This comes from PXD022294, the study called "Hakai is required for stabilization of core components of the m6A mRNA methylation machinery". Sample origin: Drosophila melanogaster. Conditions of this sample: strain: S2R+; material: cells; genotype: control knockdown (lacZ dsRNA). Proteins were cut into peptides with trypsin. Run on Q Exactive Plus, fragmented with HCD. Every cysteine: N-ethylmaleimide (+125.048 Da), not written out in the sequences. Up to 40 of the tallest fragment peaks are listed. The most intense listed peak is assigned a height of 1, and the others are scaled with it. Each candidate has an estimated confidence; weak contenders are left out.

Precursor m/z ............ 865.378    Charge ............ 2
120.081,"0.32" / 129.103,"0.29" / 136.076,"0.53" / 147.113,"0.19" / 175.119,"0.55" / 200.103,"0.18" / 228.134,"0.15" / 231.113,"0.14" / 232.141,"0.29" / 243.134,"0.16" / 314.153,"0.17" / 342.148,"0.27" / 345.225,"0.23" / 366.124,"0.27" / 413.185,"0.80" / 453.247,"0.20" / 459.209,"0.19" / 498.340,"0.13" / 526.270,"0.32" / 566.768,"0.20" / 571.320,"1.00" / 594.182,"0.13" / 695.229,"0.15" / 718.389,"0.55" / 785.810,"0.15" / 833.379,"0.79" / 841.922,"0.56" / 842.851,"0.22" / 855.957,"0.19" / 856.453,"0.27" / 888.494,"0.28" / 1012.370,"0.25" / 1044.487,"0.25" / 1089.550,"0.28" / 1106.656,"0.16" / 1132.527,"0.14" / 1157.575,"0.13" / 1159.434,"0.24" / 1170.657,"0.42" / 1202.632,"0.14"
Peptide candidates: {"CHCTM[Oxidation]GLFPEIGR": 0.99}
PTMs: oxidation on M5; Molecular formula: C74H112N20O22S3; Monoisotopic mass: 1728.7422 Da; Explained intensity: 42%; Species: Drosophila melanogaster; Neutral mass: 1728.741 Da; Stretches of unproven order: C1-H2, G6-L7, P9-E10
Peak identities:
120.081,"0.32" "immonium F" / 129.103,"0.29" "unassigned" / 136.076,"0.53" "unassigned" / 147.113,"0.19" "unassigned" / 175.119,"0.55" "y1" / 200.103,"0.18" "unassigned" / 228.134,"0.15" "unassigned" / 231.113,"0.14" "unassigned" / 232.141,"0.29" "y2" / 243.134,"0.16" "unassigned" / 314.153,"0.17" "unassigned" / 342.148,"0.27" "unassigned" / 345.225,"0.23" "y3" / 366.124,"0.27" "b2" / 413.185,"0.80" "unassigned" / 453.247,"0.20" "unassigned" / 459.209,"0.19" "unassigned" / 498.340,"0.13" "unassigned" / 526.270,"0.32" "unassigned" / 566.768,"0.20" "unassigned" / 571.320,"1.00" "y5" / 594.182,"0.13" "b3" / 695.229,"0.15" "b4" / 718.389,"0.55" "y6" / 785.810,"0.15" "unassigned" / 833.379,"0.79" "prec-CH4SO++" / 841.922,"0.56" "unassigned" / 842.851,"0.22" "unassigned" / 855.957,"0.19" "unassigned" / 856.453,"0.27" "unassigned" / 888.494,"0.28" "y8" / 1012.370,"0.25" "b7" / 1044.487,"0.25" "unassigned" / 1089.550,"0.28" "unassigned" / 1106.656,"0.16" "unassigned" / 1132.527,"0.14" "unassigned" / 1157.575,"0.13" "unassigned" / 1159.434,"0.24" "b8" / 1170.657,"0.42" "unassigned" / 1202.632,"0.14" "unassigned"